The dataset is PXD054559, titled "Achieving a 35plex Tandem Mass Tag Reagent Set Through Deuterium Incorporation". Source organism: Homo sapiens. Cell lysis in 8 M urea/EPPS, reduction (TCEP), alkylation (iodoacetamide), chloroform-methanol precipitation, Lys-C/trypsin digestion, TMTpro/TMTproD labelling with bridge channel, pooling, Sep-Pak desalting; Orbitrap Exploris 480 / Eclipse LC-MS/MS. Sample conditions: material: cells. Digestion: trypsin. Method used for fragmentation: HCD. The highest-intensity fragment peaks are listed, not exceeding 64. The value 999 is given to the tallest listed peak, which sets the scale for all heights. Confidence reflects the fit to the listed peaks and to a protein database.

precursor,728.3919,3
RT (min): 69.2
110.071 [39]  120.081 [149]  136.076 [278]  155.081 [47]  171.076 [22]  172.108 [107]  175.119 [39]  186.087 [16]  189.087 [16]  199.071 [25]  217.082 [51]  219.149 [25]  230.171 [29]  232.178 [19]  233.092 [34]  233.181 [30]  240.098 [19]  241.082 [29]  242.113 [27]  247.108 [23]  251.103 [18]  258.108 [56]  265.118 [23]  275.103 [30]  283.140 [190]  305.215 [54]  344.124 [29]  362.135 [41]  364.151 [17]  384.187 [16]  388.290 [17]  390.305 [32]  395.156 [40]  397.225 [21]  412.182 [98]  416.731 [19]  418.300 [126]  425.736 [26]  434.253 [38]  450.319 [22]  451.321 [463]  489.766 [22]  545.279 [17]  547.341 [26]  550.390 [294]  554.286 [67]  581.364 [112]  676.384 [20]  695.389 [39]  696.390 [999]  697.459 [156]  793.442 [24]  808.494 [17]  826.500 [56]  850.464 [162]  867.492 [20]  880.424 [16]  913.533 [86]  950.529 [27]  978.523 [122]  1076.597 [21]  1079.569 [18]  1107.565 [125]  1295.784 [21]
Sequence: [TMTpro]-LYDPGQEYSEFVK[TMTpro] - high, 99%
PTMs: a TMTpro tag on the N-terminus and a TMTpro tag on K13
Elemental formula: C89[13C]14H153N17[15N]4O30
Calculated monoisotopic mass: 2182.1443 Da
Share of listed intensity explained: 80%
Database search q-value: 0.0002
Protein: Rho GTPase-activating protein 29 (ARHGAP29, Q52LW3)
Protein's organism: Homo sapiens
Order not fixed by the main ion series: none
Explained peaks: imm(F) 120.081; imm(Y) 136.076; internal PG 155.081; internal GQ 186.087; internal SE-CO 189.087; internal SE-H2O 199.071; internal SE 217.082; internal YS-H2O 233.092; internal QE-H2O 240.098; internal YS 251.103; internal QE 258.108; internal PGQ 283.140; intact tag 305.215; internal SEF 364.151; a1 390.305; internal PGQE 412.182; b1 418.300; y1 451.321; y2 550.390; b2 581.364; b3 696.390; y3 697.459; b4 793.442; y4-H2O 808.494; y4 826.500; b5 850.464; y5 913.533; a6 950.529; b6 978.523; y6 1076.597; a7 1079.569; b7 1107.565